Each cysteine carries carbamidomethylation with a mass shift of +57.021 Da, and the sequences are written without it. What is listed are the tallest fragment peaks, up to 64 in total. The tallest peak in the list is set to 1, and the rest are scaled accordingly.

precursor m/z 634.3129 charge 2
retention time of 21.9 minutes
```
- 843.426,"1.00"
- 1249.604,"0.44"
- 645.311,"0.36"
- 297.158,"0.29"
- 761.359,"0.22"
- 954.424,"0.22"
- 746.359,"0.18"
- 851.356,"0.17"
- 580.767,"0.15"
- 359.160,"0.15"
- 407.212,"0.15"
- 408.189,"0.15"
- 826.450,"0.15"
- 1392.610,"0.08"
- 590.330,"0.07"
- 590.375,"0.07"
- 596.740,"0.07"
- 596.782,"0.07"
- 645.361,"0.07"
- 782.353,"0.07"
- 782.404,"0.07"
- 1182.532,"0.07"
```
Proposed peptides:
1) QPAQPTPMQNR, probability 90%
Modifications: none; Formula: C52H86N18O17S; Theoretical neutral mass: 1266.6139 Da; Precursor mass error: -2.1 ppm; Backbone bonds with an ion: 4 of 10; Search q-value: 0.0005; Residues whose order the peaks leave open: Q1-A3, P7-R11
Matched peaks: 645.31 y5 | 746.36 y6 | 843.43 y7 | 297.16 b3 | 408.19 b4-NH3

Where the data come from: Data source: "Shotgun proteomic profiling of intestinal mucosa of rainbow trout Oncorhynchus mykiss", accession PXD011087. Biological source: Oncorhynchus mykiss. Digestion was done with trypsin. Instrument: TripleTOF 5600.